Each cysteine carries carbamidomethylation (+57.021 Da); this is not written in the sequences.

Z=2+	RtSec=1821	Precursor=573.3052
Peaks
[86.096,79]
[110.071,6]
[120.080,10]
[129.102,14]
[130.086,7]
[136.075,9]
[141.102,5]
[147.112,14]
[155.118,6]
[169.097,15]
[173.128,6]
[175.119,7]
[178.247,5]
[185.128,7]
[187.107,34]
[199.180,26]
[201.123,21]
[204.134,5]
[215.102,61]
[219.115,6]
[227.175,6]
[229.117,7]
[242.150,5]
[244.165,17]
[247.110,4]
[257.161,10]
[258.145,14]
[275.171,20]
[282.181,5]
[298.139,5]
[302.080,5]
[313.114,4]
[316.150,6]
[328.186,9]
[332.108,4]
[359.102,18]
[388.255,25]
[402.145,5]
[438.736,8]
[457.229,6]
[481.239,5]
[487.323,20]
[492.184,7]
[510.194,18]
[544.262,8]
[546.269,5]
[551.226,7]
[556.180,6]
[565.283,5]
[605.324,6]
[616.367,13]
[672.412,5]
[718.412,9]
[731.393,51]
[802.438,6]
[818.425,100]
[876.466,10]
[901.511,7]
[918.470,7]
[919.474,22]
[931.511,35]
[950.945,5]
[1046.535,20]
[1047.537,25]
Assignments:
m/z 86.096: imm L/I
m/z 129.102: y1-H2O
m/z 130.086: y1-NH3
m/z 147.112: y1
m/z 173.128: IS-CO internal
m/z 187.107: a2
m/z 201.123: IS internal
m/z 215.102: b2
m/z 229.117: DI internal
m/z 242.150: LQ internal
m/z 257.161: y2-H2O
m/z 258.145: y2-NH3
m/z 275.171: y2
m/z 298.139: DIS-H2O internal
m/z 316.150: DIS internal
m/z 328.186: b3
m/z 332.108: SN[Deamidated]E internal
m/z 388.255: y3
m/z 457.229: N[Deamidated]EVL internal
m/z 487.323: y4
m/z 616.367: y5
m/z 731.393: y6
m/z 818.425: y7
m/z 931.511: y8
m/z 1046.535: y9
m/z 1047.537: y9 isotope
Best hit: VDISN[Deamidated]EVLQK
Estimated probability: 99%
Also possible: none found
Monoisotopic mass: 1144.5976 Da | Mass error: -1.5 ppm | Backbone bonds with an ion: 9 of 9

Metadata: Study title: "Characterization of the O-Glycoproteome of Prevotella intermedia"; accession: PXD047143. The analysed material came from Prevotella intermedia ATCC 25611 = DSM 20706. Sample details: strain: ATCC 25611. The enzyme used for digestion was trypsin. Data were collected on Orbitrap Fusion Lumos.